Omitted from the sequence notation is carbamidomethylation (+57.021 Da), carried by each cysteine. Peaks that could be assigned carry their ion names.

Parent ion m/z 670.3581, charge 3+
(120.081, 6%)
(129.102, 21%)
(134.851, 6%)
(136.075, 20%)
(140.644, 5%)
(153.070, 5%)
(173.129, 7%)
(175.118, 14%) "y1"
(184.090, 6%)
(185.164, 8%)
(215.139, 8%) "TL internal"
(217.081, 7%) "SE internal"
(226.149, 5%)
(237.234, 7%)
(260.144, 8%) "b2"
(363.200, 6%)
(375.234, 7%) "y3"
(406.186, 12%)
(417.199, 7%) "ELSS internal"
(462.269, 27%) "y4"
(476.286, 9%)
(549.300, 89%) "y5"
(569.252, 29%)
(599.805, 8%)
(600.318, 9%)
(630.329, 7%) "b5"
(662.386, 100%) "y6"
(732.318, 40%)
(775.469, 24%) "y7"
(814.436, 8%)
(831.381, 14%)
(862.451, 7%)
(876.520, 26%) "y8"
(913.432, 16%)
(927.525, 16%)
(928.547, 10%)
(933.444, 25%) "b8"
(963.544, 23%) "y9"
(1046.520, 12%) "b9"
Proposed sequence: MKQELSSELSTLLSSLSR, confident, 99%
PTMs: none | Chemical formula: C84H149N23O31S | Bond coverage: 11 of 17 | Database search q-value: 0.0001 | Species: Homo sapiens | Precursor neutral mass: 2008.052 Da | Residues the ladder does not order: M1-K2, Q3-L5, S6-E8, L16-S17

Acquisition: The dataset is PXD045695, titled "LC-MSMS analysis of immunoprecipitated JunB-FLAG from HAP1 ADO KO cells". The sample was taken from Homo sapiens. Experimental condition: strain: HAP1; material: cells; genotype: ADO knockout, transfected with JUNB-FLAG plasmid; health: chronic myelogenous leukemia derived cell line; treatment: non-targeting control siRNA; dose: 25 nM siRNA; medium: IMDM; extract: JUNB-FLAG immunoprecipitation (Flag-Trap), Arg-C digest. Peptides were fragmented with HCD and the spectra were recorded on Orbitrap Eclipse.